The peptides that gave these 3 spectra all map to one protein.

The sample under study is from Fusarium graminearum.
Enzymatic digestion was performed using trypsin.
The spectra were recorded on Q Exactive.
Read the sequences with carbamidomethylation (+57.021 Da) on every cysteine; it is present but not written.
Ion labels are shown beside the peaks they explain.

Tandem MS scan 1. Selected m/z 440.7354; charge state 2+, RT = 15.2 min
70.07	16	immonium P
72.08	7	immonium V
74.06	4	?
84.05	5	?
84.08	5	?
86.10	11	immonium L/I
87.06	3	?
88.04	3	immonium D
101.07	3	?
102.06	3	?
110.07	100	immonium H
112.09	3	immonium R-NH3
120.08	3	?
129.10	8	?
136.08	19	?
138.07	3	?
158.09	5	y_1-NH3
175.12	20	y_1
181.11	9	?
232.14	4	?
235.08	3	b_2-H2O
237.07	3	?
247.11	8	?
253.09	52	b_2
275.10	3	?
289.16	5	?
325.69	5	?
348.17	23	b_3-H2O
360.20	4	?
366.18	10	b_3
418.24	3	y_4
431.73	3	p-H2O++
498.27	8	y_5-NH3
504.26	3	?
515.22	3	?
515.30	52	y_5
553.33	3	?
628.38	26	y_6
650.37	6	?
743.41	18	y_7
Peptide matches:
#1 HDIPGSVR, firm

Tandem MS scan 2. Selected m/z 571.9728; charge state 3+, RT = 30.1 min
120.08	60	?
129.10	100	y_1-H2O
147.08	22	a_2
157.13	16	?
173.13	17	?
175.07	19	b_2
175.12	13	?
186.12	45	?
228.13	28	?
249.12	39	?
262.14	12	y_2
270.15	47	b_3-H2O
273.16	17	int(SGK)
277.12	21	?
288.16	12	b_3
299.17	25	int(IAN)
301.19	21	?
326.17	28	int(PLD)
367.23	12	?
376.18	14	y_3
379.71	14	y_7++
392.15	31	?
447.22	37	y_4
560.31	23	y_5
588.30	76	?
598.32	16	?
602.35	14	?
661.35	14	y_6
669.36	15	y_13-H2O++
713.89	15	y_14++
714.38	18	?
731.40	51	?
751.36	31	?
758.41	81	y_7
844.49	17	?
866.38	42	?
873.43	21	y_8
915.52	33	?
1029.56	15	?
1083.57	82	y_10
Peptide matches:
#1 SSLASGKPLDPTIANDK, firm
Probably mixed in: FEDYPQMGR, 2+, precursor 571.75. Ions: 175.12 is y_1, 277.12 is b_2, 392.15 is b_3, 588.30 is y_5, 751.36 is y_6, 866.38 is y_7

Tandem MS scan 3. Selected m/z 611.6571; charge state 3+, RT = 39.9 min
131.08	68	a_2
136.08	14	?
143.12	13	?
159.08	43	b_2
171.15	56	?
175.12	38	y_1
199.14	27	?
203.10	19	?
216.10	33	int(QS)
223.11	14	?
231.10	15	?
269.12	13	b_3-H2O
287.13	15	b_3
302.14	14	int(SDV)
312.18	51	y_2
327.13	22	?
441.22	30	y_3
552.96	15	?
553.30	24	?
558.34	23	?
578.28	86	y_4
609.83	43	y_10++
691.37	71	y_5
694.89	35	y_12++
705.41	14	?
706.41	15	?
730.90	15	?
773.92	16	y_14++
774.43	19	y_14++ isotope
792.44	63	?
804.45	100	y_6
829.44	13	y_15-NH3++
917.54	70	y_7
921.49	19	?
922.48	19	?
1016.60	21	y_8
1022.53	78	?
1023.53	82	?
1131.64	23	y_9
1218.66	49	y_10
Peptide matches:
#1 SAQSAGLSDVILLHEHR, firm

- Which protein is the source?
  U3 small nucleolar ribonucleoprotein protein IMP4 (FUG_LOCUS179093, A0A2H3GV67, Gibberella zeae).

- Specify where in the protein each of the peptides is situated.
  SSLASGKPLDPTIANDK (34-50), SAQSAGLSDVILLHEHR (130-146), HDIPGSVR (174-181).

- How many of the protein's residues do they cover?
  14% coverage, from 42 of 298 residues.